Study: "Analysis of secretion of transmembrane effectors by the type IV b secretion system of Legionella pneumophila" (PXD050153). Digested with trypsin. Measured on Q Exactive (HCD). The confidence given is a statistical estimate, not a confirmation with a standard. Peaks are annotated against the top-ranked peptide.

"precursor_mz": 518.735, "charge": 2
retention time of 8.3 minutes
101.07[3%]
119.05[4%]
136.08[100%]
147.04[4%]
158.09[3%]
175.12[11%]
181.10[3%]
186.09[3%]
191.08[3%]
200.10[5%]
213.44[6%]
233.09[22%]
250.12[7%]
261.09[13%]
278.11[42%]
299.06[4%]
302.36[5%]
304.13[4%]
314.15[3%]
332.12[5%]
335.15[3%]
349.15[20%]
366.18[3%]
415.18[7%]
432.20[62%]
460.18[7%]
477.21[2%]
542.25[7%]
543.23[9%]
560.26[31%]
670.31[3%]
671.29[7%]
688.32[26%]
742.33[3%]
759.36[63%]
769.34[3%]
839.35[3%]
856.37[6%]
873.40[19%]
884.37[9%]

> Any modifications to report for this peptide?
Yes, the peptide is modified: carbamidomethylation on C7.

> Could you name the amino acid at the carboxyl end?
The residue is arginine (R).

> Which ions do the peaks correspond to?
{"136.08": "Y immonium", "759.36": "y6", "432.20": "y3", "278.11": "b2", "560.26": "y4", "688.32": "y5", "349.15": "b3", "873.40": "y7", "261.09": "b2-17", "175.12": "y1", "543.23": "y4-17", "250.12": "a2", "671.29": "y5-17", "460.18": "b4-17", "415.18": "y3-17", "542.25": "y4-18", "856.37": "y7-17", "332.12": "b3-17", "200.10": "AQ internal", "742.33": "y6-17", "186.09": "NA internal", "158.09": "y1-17", "101.07": "Q immonium", "335.15": "y2", "314.15": "NAQ internal", "477.21": "b4"}

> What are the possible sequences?
YNAQQPC(cam)R - 99%